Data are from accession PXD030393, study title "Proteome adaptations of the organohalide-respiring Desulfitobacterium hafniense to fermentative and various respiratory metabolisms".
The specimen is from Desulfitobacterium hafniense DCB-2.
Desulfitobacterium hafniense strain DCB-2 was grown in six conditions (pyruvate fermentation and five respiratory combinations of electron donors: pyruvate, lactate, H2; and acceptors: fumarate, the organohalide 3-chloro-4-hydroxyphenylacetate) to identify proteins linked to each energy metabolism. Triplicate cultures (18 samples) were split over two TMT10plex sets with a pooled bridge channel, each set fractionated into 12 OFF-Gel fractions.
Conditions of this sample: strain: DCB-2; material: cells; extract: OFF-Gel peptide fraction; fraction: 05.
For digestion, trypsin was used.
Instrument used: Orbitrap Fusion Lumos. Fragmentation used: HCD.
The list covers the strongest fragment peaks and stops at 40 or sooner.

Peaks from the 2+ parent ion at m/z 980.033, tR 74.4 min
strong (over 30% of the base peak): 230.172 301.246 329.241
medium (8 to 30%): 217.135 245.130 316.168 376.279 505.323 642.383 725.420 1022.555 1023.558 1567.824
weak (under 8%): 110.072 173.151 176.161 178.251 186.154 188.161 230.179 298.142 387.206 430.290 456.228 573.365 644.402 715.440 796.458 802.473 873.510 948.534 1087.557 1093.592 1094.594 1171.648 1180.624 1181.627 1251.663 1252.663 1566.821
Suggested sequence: [TMT6plex]-VPFAASAPEAM[Oxidation]HEK[TMT6plex] (confident, 99%)
Chemical formula: C82[13C]8H141N19[15N]2O25S | Intensity explained: 82% | Bonds covered: 9 of 13 | Source protein: Carbon monoxide dehydrogenase (Dhaf_2798, B8FXA3)
Peak assignments:
ion	m/z
whole tag	230.172
a1+	301.246
b1+	329.241
y7-CH4SO+ iso1	1023.558
y7-CH4SO+	1022.555
y3+	642.383
y1+	376.279
y2+	505.323
internal-PFA	316.168
y4-CH4SO+	725.420
y5-CH4SO+	796.458
b7+	873.510
b4+	644.402
b6+	802.473
y9-CH4SO+ iso1	1181.627
internal-PFAA	387.206
y13-CH4SO+	1566.821
b5+	715.440
y8-CH4SO+ iso1	1094.594
y9-CH4SO+	1180.624
b3+	573.365
y10-CH4SO+ iso1	1252.663
y8-CH4SO+	1093.592
y10-CH4SO+	1251.663
internal-APE	298.142
immonium H	110.072